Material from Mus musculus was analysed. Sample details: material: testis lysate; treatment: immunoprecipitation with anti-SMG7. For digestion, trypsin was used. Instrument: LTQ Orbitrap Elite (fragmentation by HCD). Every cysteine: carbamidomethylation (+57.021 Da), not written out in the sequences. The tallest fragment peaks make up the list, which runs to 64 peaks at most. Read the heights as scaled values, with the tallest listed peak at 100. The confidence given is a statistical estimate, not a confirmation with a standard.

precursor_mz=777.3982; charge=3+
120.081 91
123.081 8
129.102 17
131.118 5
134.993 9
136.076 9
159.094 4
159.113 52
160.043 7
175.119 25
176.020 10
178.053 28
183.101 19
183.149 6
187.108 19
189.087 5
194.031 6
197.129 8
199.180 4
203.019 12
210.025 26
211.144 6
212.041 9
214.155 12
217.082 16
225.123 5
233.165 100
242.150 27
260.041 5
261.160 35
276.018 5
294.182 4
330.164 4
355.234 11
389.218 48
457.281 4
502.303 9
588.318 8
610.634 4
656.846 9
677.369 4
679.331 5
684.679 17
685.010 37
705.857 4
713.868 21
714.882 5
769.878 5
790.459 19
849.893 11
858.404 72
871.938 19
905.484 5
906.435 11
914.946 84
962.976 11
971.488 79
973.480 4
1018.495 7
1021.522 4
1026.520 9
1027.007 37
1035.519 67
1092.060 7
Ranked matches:
  FLQLLCENHNRDLQNFLR | very high
Modifications: only the fixed ones | Molecular formula: C102H160N32O29S | Matched intensity: 67% | Backbone bonds with an ion: 12 of 17 | Precursor neutral mass: 2329.173 Da
Fragment ions: 120.081: imm. F; 175.119: y1; 214.155: internal-LQ-CO; 233.165: a2; 242.150: internal-LQ; 261.160: b2; 355.234: internal-LQL; 389.218: b3; 502.303: b4; 588.318: y9^2; 656.846: y10^2; 677.369: y5; 713.868: y11^2; 769.878: y12-NH3^2; 790.459: y6; 849.893: y13-NH3^2; 858.404: y13^2; 905.484: y7; 906.435: y14-NH3^2; 914.946: y14^2; 962.976: y15-NH3^2; 971.488: y15^2; 1018.495: b8; 1026.520: y16-H2O^2; 1027.007: y16-NH3^2; 1035.519: y16^2; 1092.060: y17^2